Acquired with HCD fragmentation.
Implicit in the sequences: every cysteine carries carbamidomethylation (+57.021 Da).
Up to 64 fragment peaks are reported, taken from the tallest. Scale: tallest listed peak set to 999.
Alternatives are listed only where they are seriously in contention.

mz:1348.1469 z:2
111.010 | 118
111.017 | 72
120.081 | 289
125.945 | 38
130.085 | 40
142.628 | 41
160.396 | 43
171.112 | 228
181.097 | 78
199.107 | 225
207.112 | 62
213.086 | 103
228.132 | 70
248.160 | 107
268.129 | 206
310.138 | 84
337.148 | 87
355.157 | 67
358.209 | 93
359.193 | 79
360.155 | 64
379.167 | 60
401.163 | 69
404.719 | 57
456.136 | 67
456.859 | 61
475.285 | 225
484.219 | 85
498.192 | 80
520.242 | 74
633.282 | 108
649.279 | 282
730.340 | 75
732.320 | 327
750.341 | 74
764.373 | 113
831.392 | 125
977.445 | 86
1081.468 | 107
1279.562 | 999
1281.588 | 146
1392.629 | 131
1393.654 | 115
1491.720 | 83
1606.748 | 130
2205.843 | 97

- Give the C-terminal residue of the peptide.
  K (lysine).

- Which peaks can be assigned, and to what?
  imm(F) 120.081 | y1-NH3 130.085 | a2 171.112 | b2-H2O 181.097 | b2 199.107 | VQ internal 228.132 | y2 248.160 | b3-H2O 268.129 | b4-H2O 355.157 | y3-H2O 358.209 | y3-NH3 359.193 | PTSD internal 401.163 | y4 475.285 | b5 520.242 | b6 649.279 | b7-H2O 732.320 | b7 750.341 | y7 764.373 | b8-H2O 831.392 | b9 977.445 | y10 1081.468 | y12 1279.562 | y13 1392.629 | y14 1491.720

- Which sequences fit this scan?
    PTSSFETVQINVIPTSDDSSDVQTK (very high)

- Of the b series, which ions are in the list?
  b2, b5, b6, b7 and b9.

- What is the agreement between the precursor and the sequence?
  Error -2.9 ppm vs. calculated m/z 1348.1509.

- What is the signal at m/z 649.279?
  The peak at m/z 649.279 is assigned to b6, which represents the first 6 residues (PTSSFE), charge 1+.